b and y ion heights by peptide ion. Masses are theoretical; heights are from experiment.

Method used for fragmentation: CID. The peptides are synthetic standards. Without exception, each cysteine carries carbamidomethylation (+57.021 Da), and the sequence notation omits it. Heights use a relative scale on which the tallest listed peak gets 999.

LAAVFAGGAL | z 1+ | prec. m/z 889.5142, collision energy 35
256.166   4 [b3];
317.182   3 [y4];
355.234   8 [b4];
388.219   24 [y5];
502.302   70 [b5];
535.287   178 [y6];
573.340   163 [b6];
630.361   132 [b7];
634.356   59 [y7];
687.382   328 [b8];
705.393   53 [y8];
758.420   999 [b9];
776.430   41 [y9]

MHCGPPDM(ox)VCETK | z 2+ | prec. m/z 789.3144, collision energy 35
248.160   42 [y2];
269.107   548 [b2];
377.203   18 [y3];
398.149   7 [b7++];
429.137   428 [b3];
486.159   182 [b4];
498.212   10 [y8++];
521.201   2 [b9++];
537.234   173 [y4];
546.739   195 [y9++];
575.249   39 [y10++];
583.212   38 [b5];
601.216   15 [b10++];
636.302   65 [y5];
655.265   295 [y11++];
680.264   43 [b6];
716.262   102 [b12++];
723.794   439 [y12++];
783.338   68 [y6];
795.291   46 [b7];
898.365   35 [y7];
942.327   39 [b8];
995.417   83 [y8];
1041.395   119 [b9];
1092.470   608 [y9];
1149.491   801 [y10];
1201.426   42 [b10];
1309.522   999 [y11];
1330.468   210 [b11];
1431.516   32 [b12];
1446.581   3 [y12]

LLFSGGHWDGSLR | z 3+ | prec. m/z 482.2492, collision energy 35
144.605   1 [y2++];
175.119   4 [y1];
188.121   1 [y3++];
216.632   1 [y4++];
227.175   999 [b2];
274.145   3 [y5++];
288.203   3 [y2];
356.692   8 [b7++];
367.185   20 [y6++];
374.244   152 [b3];
375.235   30 [y3];
432.257   51 [y4];
435.714   43 [y7++];
449.732   11 [b8++];
461.276   114 [b4];
464.225   158 [y8++];
492.736   522 [y9++];
507.246   24 [b9++];
518.297   19 [b5];
535.756   7 [b10++];
547.283   29 [y5];
575.319   3 [b6];
609.786   100 [y11++];
635.814   1 [b12++];
666.328   364 [y12++];
712.378   10 [b7];
733.363   33 [y6];
870.422   2 [y7];
898.457   1 [b8];
927.443   1 [y8];
984.465   3 [y9];
1071.497   1 [y10]

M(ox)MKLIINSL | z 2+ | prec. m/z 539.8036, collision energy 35
219.134   248 [y2];
279.083   193 [b2];
317.177   10 [b5++];
333.177   325 [y3];
373.719   8 [b6++];
407.178   123 [b3];
430.740   116 [b7++];
446.261   439 [y4];
466.286   124 [y8++];
474.256   500 [b8++];
520.262   269 [b4];
559.345   167 [y5];
633.346   999 [b5];
672.429   94 [y6];
746.430   925 [b6];
800.524   401 [y7];
860.473   314 [b7];
931.565   16 [y8];
947.505   165 [b8]

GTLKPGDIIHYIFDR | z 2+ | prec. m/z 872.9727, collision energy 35
272.160   5 [b3];
290.146   2 [y2];
335.182   1 [b7++];
400.255   12 [b4];
437.214   25 [y3];
448.266   2 [b9++];
482.256   5 [y7++];
497.308   13 [b5];
516.795   2 [b10++];
538.798   4 [y8++];
550.298   39 [y4];
554.330   7 [b6];
596.311   6 [y9++];
598.327   10 [b11++];
624.822   27 [y10++];
669.357   78 [b7];
673.349   108 [y11++];
713.362   69 [y5];
728.403   36 [b13++];
737.396   267 [y12++];
782.441   21 [b8];
793.938   43 [y13++];
844.462   65 [y14++];
850.421   179 [y6];
895.525   19 [b9];
963.505   80 [y7];
1032.584   39 [b10];
1076.589   160 [y8];
1191.616   14 [y9];
1195.647   26 [b11];
1248.637   37 [y10];
1308.731   24 [b12];
1345.690   999 [y11];
1455.799   7 [b13];
1473.785   9 [y12];
1570.826   81 [b14];
1586.869   2 [y13]

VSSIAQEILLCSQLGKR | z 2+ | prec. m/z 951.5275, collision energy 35
274.140   5 [b3];
303.214   10 [y2];
360.235   92 [y3];
387.224   6 [b4];
458.261   33 [b5];
473.319   98 [y4];
481.266   21 [y8++];
537.808   21 [y9++];
586.320   38 [b6];
594.350   19 [y10++];
601.378   112 [y5];
658.871   31 [y11++];
688.410   398 [y6];
715.362   113 [b7];
722.901   175 [y12++];
758.419   279 [y13++];
814.961   165 [y14++];
828.446   154 [b8];
848.441   999 [y7];
858.477   165 [y15++];
901.993   140 [y16++];
941.530   74 [b9];
961.525   790 [y8];
1054.614   98 [b10];
1074.609   919 [y9];
1187.693   528 [y10];
1214.645   69 [b11];
1301.677   5 [b12];
1316.735   378 [y11];
1429.736   26 [b13];
1444.794   231 [y12];
1515.831   198 [y13];
1542.820   54 [b14];
1599.841   11 [b15];
1628.915   11 [y14];
1715.947   8 [y15];
1727.936   28 [b16];
1802.979   1 [y16]

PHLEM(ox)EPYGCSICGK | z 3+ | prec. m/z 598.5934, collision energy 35
204.134   103 [y2];
235.119   71 [b2];
239.126   3 [b4++];
239.128   3 [y4++];
282.644   7 [y5++];
312.644   24 [b5++];
348.203   44 [b3];
362.659   116 [y6++];
364.165   310 [y3];
377.165   104 [b6++];
391.170   280 [y7++];
425.692   576 [b7++];
472.702   46 [y8++];
477.246   272 [b4];
477.249   272 [y4];
507.223   730 [b8++];
521.228   674 [y9++];
535.734   545 [b9++];
564.281   490 [y5];
585.750   77 [y10++];
615.750   364 [b10++];
624.281   134 [b5];
659.266   217 [b11++];
659.267   217 [y11++];
715.808   173 [b12++];
724.312   410 [y6];
753.324   595 [b6];
780.331   72 [y13++];
781.333   999 [y7];
795.823   462 [b13++];
824.334   117 [b14++];
848.860   20 [y14++];
850.376   36 [b7];
944.396   169 [y8];
1013.440   221 [b8];
1041.449   96 [y9];
1070.461   69 [b9];
1170.492   5 [y10];
1230.492   6 [b10]

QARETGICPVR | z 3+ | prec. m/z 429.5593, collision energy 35
175.119   41 [y1];
178.606   1 [b3++];
186.124   43 [y3++];
200.103   8 [b2];
243.127   6 [b4++];
266.139   479 [y4++];
274.187   34 [y2];
293.651   26 [b5++];
322.681   123 [y5++];
351.192   27 [y6++];
356.204   332 [b3];
371.240   853 [y3];
378.704   401 [b7++];
401.716   37 [y7++];
458.719   245 [b8++];
466.237   10 [y8++];
485.247   21 [b4];
507.245   9 [b9++];
531.271   999 [y4];
544.287   78 [y9++];
556.779   22 [b10++];
579.806   45 [y10++];
586.294   27 [b5];
643.316   122 [b6];
644.355   81 [y5];
701.376   20 [y6];
756.400   107 [b7];
802.424   2 [y7];
916.431   7 [b8]